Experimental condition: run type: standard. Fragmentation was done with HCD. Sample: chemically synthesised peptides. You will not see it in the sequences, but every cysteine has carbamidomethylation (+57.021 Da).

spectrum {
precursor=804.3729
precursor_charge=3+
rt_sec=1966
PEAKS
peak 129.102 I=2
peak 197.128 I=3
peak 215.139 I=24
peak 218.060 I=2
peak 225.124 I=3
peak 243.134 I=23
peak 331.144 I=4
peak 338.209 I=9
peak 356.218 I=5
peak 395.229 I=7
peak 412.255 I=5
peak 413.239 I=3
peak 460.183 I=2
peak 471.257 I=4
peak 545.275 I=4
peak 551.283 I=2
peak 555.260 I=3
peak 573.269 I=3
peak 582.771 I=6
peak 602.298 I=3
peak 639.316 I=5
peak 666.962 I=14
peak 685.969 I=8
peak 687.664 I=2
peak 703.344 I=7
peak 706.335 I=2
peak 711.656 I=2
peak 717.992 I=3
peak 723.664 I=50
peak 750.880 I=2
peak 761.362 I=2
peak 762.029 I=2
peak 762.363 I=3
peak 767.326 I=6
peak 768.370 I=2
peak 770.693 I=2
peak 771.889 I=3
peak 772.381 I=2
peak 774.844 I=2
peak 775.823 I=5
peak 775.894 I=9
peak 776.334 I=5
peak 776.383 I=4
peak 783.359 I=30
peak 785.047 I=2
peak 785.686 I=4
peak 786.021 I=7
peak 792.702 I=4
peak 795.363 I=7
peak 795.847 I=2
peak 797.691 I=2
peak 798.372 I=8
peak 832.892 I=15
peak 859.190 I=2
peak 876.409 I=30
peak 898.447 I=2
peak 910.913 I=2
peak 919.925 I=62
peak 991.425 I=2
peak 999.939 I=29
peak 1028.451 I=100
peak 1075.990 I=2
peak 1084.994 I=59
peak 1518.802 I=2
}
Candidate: EILGCSSVCQLCTGRQINCR, almost certain
Chemical formula: C94H163N33O33S4
Monoisotopic mass: 2410.0974 Da
Bond coverage: 11 of 19
Measured neutral mass: 2410.097 Da
Residues whose order the peaks leave open: C12-R20
Assignments:
y_9^2+ 582.771
y_10^2+ 639.316
y_11^2+ 703.344
y_12^2+ 783.359
y_13^2+ 832.892
y_14^2+ 876.409
y_15^2+ 919.925
y_16^2+ 999.939
y_17^2+ 1028.451
y_17^3+ 685.969
y_18^2+ 1084.994
y_18^3+ 723.664
y_19^3+ 761.362
b_2 243.134
b_3 356.218
b_4 413.239
b_5 573.269
y_12-NH3^2+ 774.844
y_15-H2O^2+ 910.913
y_16-NH3^2+ 991.425
y_18-H2O^2+ 1075.990
b_2-H2O 225.124
b_3-H2O 338.209
b_4-H2O 395.229
b_5-H2O 555.260
a_2 215.139
a_5 545.275
p-H2O^3+ 798.372
int GC 218.060
int LGC 331.144